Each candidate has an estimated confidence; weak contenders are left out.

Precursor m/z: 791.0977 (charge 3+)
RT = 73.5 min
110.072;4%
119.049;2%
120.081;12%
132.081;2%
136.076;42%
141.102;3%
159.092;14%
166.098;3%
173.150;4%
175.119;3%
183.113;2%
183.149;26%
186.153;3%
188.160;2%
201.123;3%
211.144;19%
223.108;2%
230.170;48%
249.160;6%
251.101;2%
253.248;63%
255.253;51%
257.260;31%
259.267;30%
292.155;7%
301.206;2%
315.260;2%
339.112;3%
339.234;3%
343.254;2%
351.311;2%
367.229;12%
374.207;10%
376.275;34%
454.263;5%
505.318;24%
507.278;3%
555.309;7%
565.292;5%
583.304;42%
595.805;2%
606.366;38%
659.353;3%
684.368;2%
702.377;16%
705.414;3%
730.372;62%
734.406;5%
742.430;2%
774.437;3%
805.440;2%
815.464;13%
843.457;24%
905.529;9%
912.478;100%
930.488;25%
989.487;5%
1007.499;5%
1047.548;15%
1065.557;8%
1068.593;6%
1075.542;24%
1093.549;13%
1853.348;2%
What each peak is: y1 +K[+229.1629] (376.275) | y2 +E (505.318) | y3 +T (606.366) | y5 +LW (905.529) | y6 +Y (1068.593) | b1 +[+229.1629]-H (367.229) | b2 +S (454.263) | b3 +E (583.304) | b3^2+ (292.155) | b4 +F (730.372) | b5 +I (843.457) | b6 +S (930.488) | b7 +Y (1093.549) | b8^2+ +P (595.805) | y4-H2O (774.437) | b3-H2O (565.292) | b6-H2O (912.478) | b7-H2O (1075.542) | a1 (339.234) | a3 (555.309) | a4 (702.377) | a5 (815.464) | a7 (1065.557) | internal-IS-H2O (183.113) | internal-PI-CO (183.149) | internal-IS (201.123) | internal-PI (211.144) | internal-SY-CO (223.108) | internal-SY (251.101) | internal-YPI (374.207) | immonium H (110.072) | immonium F (120.081) | immonium Y (136.076) | immonium W (159.092) | whole tag (230.170)
Top candidate: [+229.1629]-HSEFISYPIYLWTEK[+229.1629] [99%]
PTMs: a TMT 6/10/11-plex tag on the N-terminus and a TMT 6/10/11-plex tag on K15; Calculated mass: 2370.2666 Da; Mass error: +2.0 ppm; Backbone bonds with an ion: 13 of 14; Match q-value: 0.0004; Neutral mass: 2370.271 Da

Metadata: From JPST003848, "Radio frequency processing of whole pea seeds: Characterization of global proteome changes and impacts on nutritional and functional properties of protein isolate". Organism of origin: Lathyrus oleraceus subsp. oleraceus. The sample: material: seed protein isolate. Protein cleavage by trypsin. Which instrument? Q Exactive.